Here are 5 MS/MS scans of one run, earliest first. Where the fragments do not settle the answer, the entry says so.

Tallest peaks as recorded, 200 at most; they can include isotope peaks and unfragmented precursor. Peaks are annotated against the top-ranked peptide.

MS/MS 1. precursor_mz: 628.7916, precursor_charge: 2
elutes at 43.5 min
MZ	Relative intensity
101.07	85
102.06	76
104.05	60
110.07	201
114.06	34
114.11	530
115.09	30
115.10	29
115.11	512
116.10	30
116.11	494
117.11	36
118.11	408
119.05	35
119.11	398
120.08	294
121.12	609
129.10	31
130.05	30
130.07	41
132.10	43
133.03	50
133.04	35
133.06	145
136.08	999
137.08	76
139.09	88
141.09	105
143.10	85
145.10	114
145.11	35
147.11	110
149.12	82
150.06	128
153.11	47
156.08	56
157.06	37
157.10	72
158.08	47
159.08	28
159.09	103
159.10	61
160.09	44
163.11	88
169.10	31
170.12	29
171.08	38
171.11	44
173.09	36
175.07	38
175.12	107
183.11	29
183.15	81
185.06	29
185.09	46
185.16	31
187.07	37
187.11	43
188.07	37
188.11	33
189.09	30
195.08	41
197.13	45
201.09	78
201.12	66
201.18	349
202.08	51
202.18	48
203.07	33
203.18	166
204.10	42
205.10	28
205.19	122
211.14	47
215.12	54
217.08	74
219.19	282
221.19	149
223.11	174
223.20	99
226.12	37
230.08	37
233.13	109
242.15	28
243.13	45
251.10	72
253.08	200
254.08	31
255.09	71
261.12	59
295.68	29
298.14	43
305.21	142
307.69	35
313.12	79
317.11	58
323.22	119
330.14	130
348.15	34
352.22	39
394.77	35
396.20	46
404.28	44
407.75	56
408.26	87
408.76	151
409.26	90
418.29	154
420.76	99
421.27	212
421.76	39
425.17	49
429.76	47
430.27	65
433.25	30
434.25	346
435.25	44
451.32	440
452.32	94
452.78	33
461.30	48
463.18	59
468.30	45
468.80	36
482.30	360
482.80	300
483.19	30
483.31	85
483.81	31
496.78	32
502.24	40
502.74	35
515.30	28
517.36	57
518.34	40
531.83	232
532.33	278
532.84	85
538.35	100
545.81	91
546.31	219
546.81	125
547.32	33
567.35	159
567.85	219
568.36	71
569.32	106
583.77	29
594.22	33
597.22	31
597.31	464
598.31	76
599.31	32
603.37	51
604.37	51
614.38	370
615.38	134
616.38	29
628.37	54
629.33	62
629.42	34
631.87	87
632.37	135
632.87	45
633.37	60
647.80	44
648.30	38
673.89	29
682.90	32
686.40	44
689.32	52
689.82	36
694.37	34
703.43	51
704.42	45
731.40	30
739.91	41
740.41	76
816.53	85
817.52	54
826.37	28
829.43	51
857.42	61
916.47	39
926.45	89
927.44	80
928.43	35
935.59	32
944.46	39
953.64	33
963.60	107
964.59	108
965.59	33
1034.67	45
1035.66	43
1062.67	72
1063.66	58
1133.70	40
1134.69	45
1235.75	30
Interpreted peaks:
150.06: y1
313.12: y2
434.25: b1
597.31: b2
694.37: b3
857.42: b4
944.46: b5
926.45: b5-H2O
569.32: a2
829.43: a4
916.47: a5
102.06: E immonium
104.05: M immonium
136.08: Y immonium
305.21: whole tag
114.11: reporter
115.11: reporter
116.10: reporter
116.11: reporter
117.11: reporter
118.11: reporter
119.11: reporter
121.12: reporter
137.08: Y immonium+i
435.25: b1+i
598.31: b2+i
599.31: b2+2i
Candidate: [iTRAQ8plex]-EYPYSYM [0.65]

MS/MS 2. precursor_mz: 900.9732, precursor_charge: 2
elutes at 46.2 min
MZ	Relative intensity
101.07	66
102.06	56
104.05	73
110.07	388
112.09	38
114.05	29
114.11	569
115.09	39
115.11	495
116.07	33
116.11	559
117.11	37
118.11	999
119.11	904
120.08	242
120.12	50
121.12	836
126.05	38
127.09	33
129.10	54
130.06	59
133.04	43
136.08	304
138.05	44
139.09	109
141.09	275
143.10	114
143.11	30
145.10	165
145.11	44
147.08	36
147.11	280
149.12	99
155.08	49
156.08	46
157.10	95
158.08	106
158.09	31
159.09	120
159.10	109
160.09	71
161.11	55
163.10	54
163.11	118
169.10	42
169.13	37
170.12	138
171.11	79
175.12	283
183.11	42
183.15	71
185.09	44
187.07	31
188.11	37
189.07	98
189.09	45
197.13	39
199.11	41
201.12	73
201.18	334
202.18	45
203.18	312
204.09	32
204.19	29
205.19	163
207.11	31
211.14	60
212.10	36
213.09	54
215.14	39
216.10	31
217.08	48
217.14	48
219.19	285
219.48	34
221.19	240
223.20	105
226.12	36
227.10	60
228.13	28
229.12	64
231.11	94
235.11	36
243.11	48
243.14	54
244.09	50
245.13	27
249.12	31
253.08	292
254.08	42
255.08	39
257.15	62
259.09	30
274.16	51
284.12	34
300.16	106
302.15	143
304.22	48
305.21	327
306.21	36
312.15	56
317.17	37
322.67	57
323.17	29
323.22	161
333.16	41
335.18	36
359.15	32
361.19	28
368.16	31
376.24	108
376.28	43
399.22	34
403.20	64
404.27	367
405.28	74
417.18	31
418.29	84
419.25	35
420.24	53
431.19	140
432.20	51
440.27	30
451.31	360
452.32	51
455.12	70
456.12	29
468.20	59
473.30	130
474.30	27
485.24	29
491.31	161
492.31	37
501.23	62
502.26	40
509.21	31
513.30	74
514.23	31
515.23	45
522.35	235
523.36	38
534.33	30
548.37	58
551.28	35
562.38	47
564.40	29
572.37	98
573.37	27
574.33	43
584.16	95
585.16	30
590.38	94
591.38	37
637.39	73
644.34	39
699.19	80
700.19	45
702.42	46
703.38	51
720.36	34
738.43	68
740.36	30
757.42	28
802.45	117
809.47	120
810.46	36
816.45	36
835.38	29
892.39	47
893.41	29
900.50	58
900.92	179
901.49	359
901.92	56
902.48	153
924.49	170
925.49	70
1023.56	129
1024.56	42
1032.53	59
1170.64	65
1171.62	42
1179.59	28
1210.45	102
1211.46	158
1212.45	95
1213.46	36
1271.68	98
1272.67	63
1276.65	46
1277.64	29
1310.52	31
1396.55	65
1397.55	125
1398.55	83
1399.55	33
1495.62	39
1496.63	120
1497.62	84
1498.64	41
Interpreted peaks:
451.31: y1
522.35: y2
637.39: y3
738.43: y4
809.47: y5
924.49: y6
1023.56: y7
1170.64: y8
1271.68: y9
189.07: b2
302.15: b3
431.19: b4
274.16: a3
403.20: a4
102.06: E immonium
104.05: M immonium
114.11: reporter
115.11: reporter
116.11: reporter
117.11: reporter
118.11: reporter
119.11: reporter
120.12: reporter
121.12: reporter
432.20: b4+i
452.32: y1+i
523.36: y2+i
925.49: y6+i
1024.56: y7+i
1272.67: y9+i
Candidate: MGIEVTFVDATDAK[iTRAQ8plex] [0.99]
Matched intensity: 33%; Residues the ladder does not order: M1-G2

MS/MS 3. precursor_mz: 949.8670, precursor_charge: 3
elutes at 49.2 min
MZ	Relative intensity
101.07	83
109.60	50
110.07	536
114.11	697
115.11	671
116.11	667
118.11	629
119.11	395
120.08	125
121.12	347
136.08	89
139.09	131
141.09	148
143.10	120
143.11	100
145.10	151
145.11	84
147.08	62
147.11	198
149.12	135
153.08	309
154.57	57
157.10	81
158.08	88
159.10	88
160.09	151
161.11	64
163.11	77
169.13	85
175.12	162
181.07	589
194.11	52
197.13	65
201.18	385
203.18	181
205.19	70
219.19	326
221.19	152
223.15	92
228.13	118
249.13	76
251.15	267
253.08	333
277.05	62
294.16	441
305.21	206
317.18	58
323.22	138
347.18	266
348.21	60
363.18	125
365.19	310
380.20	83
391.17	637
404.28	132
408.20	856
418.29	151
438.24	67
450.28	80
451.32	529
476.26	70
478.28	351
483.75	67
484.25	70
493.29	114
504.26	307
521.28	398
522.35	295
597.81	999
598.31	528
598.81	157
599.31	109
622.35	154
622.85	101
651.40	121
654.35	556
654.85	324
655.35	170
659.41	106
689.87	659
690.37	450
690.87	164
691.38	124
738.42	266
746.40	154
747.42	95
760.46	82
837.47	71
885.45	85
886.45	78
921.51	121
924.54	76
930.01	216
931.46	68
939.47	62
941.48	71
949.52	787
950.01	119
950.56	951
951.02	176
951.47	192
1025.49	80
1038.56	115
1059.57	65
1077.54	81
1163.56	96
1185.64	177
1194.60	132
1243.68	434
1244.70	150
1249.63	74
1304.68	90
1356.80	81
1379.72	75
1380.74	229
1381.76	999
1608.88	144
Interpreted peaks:
451.32: y1
522.35: y2
659.41: y3
760.46: y4
438.24: y5(2+)
1243.68: y9
622.35: y9(2+)
1356.80: y10
483.75: b6(2+)
1194.60: b8
597.81: b8(2+)
654.35: b9(2+)
689.87: b10(2+)
746.40: b11(2+)
1185.64: y20-NH3(2+)
921.51: b15-H2O(2+)
110.07: H immonium
305.21: whole tag
114.11: reporter
115.11: reporter
116.11: reporter
118.11: reporter
119.11: reporter
121.12: reporter
484.25: b6(2+)+i
598.31: b8(2+)+i
598.81: b8(2+)+2i
599.31: b8(2+)+3i
622.85: y9(2+)+i
654.85: b9(2+)+i
655.35: b9(2+)+2i
690.37: b10(2+)+i
690.87: b10(2+)+2i
1244.70: y9+i
Candidate: [iTRAQ8plex]-RDMSTALDLAILPSAIDTHAK[iTRAQ8plex] [0.99]
Matched intensity: 41%; Residues the ladder does not order: R1-A6, L7-D8, P13-I16

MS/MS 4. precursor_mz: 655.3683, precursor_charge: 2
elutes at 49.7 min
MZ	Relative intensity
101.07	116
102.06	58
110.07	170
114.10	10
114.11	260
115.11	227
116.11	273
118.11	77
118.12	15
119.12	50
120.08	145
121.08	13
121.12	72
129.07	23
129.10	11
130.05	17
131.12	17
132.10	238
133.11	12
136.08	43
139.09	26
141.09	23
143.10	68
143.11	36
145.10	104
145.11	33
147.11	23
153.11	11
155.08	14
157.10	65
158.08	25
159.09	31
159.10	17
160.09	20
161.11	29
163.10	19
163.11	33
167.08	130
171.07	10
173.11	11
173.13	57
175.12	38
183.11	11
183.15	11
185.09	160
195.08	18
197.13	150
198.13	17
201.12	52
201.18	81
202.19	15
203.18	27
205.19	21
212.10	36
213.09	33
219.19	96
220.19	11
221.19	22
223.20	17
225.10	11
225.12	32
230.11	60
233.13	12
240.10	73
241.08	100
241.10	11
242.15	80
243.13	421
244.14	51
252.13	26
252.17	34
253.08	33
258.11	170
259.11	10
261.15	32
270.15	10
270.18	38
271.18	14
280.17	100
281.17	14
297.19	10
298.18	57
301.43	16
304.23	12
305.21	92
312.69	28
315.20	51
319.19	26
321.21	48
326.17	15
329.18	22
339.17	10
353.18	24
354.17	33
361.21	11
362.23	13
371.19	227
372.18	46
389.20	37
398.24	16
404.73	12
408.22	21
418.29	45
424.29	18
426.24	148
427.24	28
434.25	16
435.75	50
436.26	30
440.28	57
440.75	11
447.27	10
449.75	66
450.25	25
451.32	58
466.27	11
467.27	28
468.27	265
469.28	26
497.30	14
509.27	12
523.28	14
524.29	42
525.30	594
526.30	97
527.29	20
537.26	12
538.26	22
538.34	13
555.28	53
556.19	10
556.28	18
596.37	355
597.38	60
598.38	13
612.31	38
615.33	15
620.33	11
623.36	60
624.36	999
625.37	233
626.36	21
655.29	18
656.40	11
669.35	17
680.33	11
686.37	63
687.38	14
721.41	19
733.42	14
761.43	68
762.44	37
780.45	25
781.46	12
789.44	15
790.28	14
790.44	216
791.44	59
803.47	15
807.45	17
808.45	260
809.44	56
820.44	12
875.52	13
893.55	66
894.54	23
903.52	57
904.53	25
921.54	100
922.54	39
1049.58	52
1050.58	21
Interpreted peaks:
132.10: y1
261.15: y2
389.20: y3
686.37: y6
468.27: b1
525.30: b2
624.36: b3
721.41: b4
808.45: b5
921.54: b6
1049.58: b7
243.13: y2-H2O
371.19: y3-H2O
669.35: y6-NH3
790.44: b5-H2O
903.52: b6-H2O
440.28: a1
497.30: a2
596.37: a3
780.45: a5
129.10: int(GV-CO)
157.10: int(GV)
167.08: int(PS-H2O)
173.13: int(SI-CO)
183.11: int(SI-H2O)
185.09: int(PS)
197.13: int(VP)
201.12: int(SI)
230.11: int(QE-CO)
240.10: int(QE-H2O)
242.15: int(IQ)
258.11: int(QE)
280.17: int(PSI-H2O)
298.18: int(PSI)
329.18: int(SIQ)
426.24: int(PSIQ)
555.28: int(PSIQE)
101.07: Q immonium
102.06: E immonium
136.08: Y immonium
305.21: whole tag
114.11: reporter
115.11: reporter
116.11: reporter
118.11: reporter
118.12: reporter
119.12: reporter
121.12: reporter
133.11: y1+i
198.13: int(VP)+i
241.10: int(QE-H2O)+i
244.14: y2-H2O+i
259.11: int(QE)+i
281.17: int(PSI-H2O)+i
427.24: int(PSIQ)+i
469.28: b1+i
526.30: b2+i
556.28: int(PSIQE)+i
597.38: a3+i
598.38: a3+2i
625.37: b3+i
687.38: y6+i
781.46: a5+i
791.44: b5-H2O+i
922.54: b6+i
1050.58: b7+i
Candidate: [iTRAQ8plex]-YGVPSIQEL [0.99]
Matched intensity: 70%; Residues the ladder does not order: none

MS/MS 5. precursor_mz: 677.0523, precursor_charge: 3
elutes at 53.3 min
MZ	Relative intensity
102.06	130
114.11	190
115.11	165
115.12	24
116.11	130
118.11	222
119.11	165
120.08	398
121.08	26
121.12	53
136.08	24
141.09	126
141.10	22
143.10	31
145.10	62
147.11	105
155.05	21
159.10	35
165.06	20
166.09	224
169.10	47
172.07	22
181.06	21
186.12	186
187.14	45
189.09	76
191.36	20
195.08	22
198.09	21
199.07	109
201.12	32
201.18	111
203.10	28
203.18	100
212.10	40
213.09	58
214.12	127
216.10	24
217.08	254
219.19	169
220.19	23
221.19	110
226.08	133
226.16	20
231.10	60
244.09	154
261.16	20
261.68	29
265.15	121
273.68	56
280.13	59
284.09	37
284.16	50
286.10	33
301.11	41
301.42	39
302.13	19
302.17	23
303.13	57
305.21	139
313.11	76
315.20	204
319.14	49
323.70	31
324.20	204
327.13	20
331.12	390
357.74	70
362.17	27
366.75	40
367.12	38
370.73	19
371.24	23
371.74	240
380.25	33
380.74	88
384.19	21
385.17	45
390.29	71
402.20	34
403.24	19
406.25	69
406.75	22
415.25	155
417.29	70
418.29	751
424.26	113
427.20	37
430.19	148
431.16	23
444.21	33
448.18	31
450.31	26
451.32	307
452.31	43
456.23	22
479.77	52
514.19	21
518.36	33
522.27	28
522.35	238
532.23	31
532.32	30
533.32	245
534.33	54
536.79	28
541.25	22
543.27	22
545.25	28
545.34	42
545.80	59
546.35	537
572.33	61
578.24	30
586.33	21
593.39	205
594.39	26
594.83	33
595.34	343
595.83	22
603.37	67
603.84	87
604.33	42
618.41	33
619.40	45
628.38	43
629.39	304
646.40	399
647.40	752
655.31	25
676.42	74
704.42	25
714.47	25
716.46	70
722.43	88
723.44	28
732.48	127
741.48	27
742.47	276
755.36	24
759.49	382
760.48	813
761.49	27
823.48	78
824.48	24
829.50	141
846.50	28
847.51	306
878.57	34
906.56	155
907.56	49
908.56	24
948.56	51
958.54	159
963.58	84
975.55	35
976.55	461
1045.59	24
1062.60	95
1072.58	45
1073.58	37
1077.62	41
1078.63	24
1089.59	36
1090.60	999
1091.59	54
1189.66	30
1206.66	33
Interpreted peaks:
451.32: y1
226.16: y1(2+)
522.35: y2
261.68: y2(2+)
593.39: y3
722.43: y4
823.48: y5
418.29: b1
533.32: b2
646.40: b3
759.49: b4
906.56: b5
963.58: b6
1077.62: b7
1206.66: b8
704.42: y4-H2O
403.24: y5-H2O(2+)
741.48: b4-H2O
390.29: a1
618.41: a3
301.11: int(GNE)
302.13: int(TEA)
319.14: int(FGN)
448.18: int(FGNE)
102.06: E immonium
114.11: reporter
115.11: reporter
115.12: reporter
116.11: reporter
118.11: reporter
119.11: reporter
121.12: reporter
534.33: b2+i
594.39: y3+i
723.44: y4+i
824.48: y5+i
907.56: b5+i
908.56: b5+2i
1078.63: b7+i
Candidate: [iTRAQ8plex]-IDILFGNETEAAK[iTRAQ8plex] [0.99]
Matched intensity: 27%; Residues the ladder does not order: none

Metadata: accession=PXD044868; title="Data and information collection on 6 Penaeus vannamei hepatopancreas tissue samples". Species sampled: Penaeus vannamei. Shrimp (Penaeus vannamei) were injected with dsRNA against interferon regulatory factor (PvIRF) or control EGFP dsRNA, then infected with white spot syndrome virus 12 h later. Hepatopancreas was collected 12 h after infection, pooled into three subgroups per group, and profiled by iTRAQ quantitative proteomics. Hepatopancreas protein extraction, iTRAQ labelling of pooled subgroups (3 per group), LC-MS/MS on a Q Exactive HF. Sample conditions: material: hepatopancreas; treatment: white spot syndrome virus infection; time: 12 h post infection. Cleavage enzyme: trypsin. Instrument: Q Exactive HF.